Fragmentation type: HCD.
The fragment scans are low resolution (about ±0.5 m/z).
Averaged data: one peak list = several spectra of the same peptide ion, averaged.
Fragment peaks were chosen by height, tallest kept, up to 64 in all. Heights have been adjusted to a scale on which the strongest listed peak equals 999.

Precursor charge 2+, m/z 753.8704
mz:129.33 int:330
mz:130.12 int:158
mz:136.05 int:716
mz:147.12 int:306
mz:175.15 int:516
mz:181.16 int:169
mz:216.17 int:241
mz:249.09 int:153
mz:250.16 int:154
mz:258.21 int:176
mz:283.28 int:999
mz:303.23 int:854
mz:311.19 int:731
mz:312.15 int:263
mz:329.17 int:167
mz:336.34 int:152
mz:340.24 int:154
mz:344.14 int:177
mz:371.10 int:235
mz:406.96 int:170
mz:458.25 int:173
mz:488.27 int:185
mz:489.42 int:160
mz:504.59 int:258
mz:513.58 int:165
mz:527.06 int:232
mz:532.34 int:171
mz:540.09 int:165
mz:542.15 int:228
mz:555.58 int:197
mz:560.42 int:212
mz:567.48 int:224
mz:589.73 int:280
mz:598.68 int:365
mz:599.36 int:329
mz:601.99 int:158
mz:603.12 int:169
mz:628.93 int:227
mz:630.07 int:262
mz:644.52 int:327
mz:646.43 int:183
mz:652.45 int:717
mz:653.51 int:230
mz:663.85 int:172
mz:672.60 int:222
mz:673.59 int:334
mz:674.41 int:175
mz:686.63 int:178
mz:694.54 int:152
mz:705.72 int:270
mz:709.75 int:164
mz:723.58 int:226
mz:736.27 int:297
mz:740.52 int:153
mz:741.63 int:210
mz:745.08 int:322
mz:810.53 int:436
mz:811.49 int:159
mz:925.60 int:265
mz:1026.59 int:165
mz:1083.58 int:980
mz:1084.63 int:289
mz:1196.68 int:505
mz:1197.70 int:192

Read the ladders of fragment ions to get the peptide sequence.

Precursor m/z 753.8704 at 2+ works out to 1505.726 Da neutral mass.

y ladder from the C-terminus, baseline water + proton = 19.018:
y1 175.15: +156.13 = R
y2 303.23: +128.08 = K/Q
y 652.45: +349.22 = a gap that may be W + Y (this step gives no order)
y 723.58: +71.13 = A
y 810.53: +86.95 = S
y 925.60: +115.07 = D
y 1026.59: +100.99 = T
y 1083.58: +56.99 = G
y 1196.68: +113.10 = L/I
MH+ - last y ion: 310.05 = a gap that may be F + Y, or M(+15.99) + Y (this step gives no order)

These steps get as far as [310.05]LGTDSA[349.22](K/Q)R, leaving the gaps open. Read L as L or I.

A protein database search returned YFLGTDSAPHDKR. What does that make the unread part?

YF weighs 310.132, for the gap of 310.05.
PHD weighs 349.139, for the gap of 349.22.
Its calculated mass is 1505.726 Da, and the precursor gives 1505.726.

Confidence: 99%
Explained peaks: 175.15 = y_1 | 303.23 = y_2 | 652.45 = y_5 | 723.58 = y_6 | 810.53 = y_7 | 925.60 = y_8 | 1026.59 = y_9 | 1083.58 = y_10 | 1196.68 = y_11 | 598.68 = y_11++ | 672.60 = y_12++ | 311.19 = b_2 | 283.28 = a_2 | 745.08 = precursor-H2O++ | 653.51 = y_5 M+1 | 811.49 = y_7 M+1 | 1084.63 = y_10 M+1 | 1197.70 = y_11 M+1